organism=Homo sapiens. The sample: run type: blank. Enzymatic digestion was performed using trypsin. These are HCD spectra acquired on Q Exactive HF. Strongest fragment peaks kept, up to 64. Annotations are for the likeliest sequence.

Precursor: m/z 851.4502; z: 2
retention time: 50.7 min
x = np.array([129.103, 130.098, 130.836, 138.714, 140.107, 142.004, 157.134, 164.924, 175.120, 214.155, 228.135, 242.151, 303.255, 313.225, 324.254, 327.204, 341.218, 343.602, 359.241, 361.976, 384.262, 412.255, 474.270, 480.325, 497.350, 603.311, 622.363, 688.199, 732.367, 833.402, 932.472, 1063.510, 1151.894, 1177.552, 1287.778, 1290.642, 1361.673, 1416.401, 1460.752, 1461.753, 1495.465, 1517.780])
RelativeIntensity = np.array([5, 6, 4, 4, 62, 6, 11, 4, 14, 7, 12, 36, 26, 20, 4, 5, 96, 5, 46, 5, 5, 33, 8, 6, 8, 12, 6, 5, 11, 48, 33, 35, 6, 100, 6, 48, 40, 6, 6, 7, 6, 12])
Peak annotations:
y1	175.120
y2	359.241
y3	474.270
y4	603.311
y6	833.402
y7	932.472
y8	1063.510
y9	1177.552
y10	1290.642
y11	1361.673
y12	1460.752
y13	1517.780
b2	242.151
b3	341.218
b4	412.255
b6-NH3	622.363
a1	157.134
a2	214.155
a3	313.225
a4	384.262
internal-IN	228.135
y12 isotope	1461.753
Proposed sequence: K[+56.0262]GVAINMVTEEDK[+56.0262]R
Probability correct: 0.85
Other candidates: other (prob. 0.15)
Modifications: propionylation on K1 and propionylation on K13
Chemical formula: C72H124N20O25S
Mass error: +5.4 ppm
Protein: Eukaryotic initiation factor 4A-I (EIF4A1, P60842)
Protein positions: 369-382
Observed mass: 1700.886 Da